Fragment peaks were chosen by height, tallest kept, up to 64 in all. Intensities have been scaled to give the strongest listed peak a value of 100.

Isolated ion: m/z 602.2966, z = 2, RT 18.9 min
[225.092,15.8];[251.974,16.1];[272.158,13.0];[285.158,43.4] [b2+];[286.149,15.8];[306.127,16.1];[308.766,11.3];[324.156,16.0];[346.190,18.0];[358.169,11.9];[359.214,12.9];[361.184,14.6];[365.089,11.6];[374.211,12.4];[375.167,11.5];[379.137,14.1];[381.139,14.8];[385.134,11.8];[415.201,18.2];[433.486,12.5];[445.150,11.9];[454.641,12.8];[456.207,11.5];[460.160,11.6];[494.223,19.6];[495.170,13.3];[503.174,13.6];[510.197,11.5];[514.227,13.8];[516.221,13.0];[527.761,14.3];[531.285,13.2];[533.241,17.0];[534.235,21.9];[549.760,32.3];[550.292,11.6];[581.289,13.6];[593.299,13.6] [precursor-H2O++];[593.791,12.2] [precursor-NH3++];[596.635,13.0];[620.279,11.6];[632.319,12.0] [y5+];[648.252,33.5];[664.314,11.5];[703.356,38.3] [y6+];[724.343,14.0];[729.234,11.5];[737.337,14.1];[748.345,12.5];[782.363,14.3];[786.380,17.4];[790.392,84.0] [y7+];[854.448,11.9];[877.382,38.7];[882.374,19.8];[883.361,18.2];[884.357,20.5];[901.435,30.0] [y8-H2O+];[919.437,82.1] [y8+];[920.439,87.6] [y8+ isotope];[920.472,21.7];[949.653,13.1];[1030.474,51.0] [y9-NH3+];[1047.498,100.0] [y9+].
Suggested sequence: [Carbamidomethyl]-VQESADELQK (80%)
Precursor neutral mass: 1202.579 Da

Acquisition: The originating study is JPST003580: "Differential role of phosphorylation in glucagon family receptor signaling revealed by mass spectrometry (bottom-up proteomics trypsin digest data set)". The sample was sourced from Homo sapiens. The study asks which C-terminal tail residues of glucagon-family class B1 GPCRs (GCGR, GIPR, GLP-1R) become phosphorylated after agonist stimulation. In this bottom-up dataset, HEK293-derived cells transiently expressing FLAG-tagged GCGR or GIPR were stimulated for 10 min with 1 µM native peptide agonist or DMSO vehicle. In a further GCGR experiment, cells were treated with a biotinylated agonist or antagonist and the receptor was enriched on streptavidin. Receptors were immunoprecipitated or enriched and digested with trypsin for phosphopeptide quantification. Recorded for this sample: strain: FreeStyle 293-F; material: cells; treatment: glucagon (1-29); dose: 1 µM; time: 10 min. Proteins were subjected to digestion with trypsin.